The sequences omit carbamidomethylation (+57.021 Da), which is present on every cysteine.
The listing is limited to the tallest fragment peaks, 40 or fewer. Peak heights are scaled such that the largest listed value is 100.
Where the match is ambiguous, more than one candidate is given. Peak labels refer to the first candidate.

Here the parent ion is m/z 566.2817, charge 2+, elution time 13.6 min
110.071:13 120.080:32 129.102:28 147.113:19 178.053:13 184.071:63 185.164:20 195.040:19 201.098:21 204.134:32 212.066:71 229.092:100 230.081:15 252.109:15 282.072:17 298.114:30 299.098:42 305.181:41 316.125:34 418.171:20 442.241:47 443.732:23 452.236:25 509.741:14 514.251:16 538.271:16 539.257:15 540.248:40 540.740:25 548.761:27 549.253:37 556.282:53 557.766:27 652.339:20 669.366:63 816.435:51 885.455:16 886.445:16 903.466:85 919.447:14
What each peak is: 147.11 is y1 +K, 204.13 is y2 +G, 305.18 is y3 +T, 442.24 is y4 +H, 556.28 is y5 +N, 669.37 is y6 +L, 816.44 is y7 +F, 903.47 is y8 +S, 452.24 is y8^2, 229.09 is b2 +NN, 316.13 is b3 +S, 129.10 is y1-H2O, 538.27 is y5-H2O, 539.26 is y5-NH3, 652.34 is y6-NH3, 885.46 is y8-H2O, 886.45 is y8-NH3, 212.07 is b2-NH3, 298.11 is b3-H2O, 299.10 is b3-NH3, 201.10 is a2, 557.77 is p-NH3^2, 252.11 is internal-NH, 110.07 is imm. H, 120.08 is imm. F
Potential peptides:
1. NNSFLNHTGK, 99%
Mods: none
Precursor mass error: +1.7 ppm
Intensity explained: 72%
Cleavages seen: 8 of 9
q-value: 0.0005
Stretches of unproven order: none

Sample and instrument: Experimental condition: material: biological traces on historical clothing; extract: SDS-PAGE single band, trypsin digest. Enzyme used for proteolysis: trypsin. Measurements were performed with Orbitrap Astral as the instrument.